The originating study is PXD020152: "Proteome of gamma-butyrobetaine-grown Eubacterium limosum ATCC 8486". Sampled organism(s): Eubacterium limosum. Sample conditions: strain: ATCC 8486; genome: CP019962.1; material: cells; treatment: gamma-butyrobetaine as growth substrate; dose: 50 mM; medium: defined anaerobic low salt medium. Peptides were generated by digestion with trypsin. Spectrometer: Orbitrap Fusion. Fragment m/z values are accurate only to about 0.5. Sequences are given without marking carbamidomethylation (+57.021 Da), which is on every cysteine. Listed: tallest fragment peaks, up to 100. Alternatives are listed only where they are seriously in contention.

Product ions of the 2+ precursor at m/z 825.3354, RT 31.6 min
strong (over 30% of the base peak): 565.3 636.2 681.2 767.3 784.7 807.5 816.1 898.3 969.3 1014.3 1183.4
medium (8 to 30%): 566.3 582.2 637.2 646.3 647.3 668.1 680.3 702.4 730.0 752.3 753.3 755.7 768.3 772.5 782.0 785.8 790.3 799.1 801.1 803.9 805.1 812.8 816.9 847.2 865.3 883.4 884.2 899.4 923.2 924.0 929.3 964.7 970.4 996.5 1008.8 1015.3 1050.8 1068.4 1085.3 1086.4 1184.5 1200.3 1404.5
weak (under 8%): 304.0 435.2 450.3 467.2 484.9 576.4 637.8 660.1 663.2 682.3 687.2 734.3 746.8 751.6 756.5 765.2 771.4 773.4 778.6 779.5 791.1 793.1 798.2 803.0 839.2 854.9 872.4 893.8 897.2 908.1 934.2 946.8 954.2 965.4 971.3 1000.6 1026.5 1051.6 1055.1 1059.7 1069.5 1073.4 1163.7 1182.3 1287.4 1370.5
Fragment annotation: b3 (304.0), y4 (450.3), b4 (467.2), y5 (565.3), y5 13C (566.3), b5 (582.2), y6 (636.2), y6 13C (637.2), b6-H2O (663.2), b6 (681.2), b6 13C (682.3), y13 2+ (702.4), b7-H2O (734.3), b7 (752.3), b7 13C (753.3), y7 (767.3), y7 13C (768.3), precursor-H2O 2+ (816.1), b8-H2O (865.3), b8 (883.4), y8 (898.3), y8 13C (899.4), y9 (969.3), y9 13C (970.4), b9 (1014.3), b9 13C (1015.3), y10 (1068.4), y10 13C (1069.5), b10 (1085.3), b10 13C (1086.4), b11-H2O (1182.3), y11 (1183.4), y11 13C (1184.5), b11 (1200.3), b12 (1287.4), b13-H2O (1370.5)
Assignment: DMGYDVAMMADSTSR
Certainty: near certain, 99%
PTMs: none; Chemical formula: C65H104N18O26S3; Share of listed intensity explained: 57%; Species: Eubacterium limosum; Precursor neutral mass: 1648.656 Da